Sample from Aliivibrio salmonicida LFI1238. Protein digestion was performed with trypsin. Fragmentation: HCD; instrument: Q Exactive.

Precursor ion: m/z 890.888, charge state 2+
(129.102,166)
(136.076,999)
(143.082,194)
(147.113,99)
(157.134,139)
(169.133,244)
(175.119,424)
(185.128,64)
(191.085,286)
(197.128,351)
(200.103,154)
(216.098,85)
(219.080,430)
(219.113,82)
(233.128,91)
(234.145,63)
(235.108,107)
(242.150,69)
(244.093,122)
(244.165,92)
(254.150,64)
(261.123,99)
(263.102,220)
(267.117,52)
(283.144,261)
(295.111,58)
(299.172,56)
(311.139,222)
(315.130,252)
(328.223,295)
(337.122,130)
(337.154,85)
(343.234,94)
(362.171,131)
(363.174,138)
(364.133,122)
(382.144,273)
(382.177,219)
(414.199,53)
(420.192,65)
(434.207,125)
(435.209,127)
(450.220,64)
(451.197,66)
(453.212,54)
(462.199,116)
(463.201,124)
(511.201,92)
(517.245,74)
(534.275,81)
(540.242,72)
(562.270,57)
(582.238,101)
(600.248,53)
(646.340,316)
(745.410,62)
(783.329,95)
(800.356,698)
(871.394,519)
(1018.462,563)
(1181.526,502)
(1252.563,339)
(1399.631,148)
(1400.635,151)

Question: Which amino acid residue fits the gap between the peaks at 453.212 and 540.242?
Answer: The residue matching the gap of 87.030 is serine (S), residue mass 87.032.

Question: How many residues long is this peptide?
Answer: Its length is 14 residues.

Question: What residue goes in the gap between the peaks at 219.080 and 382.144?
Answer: Difference 163.064, in line with tyrosine (Y) (residue mass 163.063).

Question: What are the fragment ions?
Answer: 175.119 [y1 +R], 453.212 [y3 +YD], 540.242 [y4 +S], 800.356 [y6 +PY], 871.394 [y7 +A], 1018.462 [y8 +F], 1181.526 [y9 +Y], 1252.563 [y10 +A], 1399.631 [y11 +F], 219.080 [b2 +SM], 382.144 [b3 +Y], 600.248 [b5 +FA], 783.329 [y6-NH3], 364.133 [b3-H2O], 511.201 [b4-H2O], 582.238 [b5-H2O], 191.085 [a2], 219.113 [FA internal], 233.128 [PY-CO internal], 235.108 [AY internal], 261.123 [PY internal], 267.117 [MY-CO internal], 283.144 [YF-CO internal], 295.111 [MY internal], 311.139 [YF internal], 382.177 [YFA internal], 136.076 [immonium Y], 1400.635 [y11 M+1]

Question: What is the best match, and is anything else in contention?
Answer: SMYFAYFAPYSYDR (99%)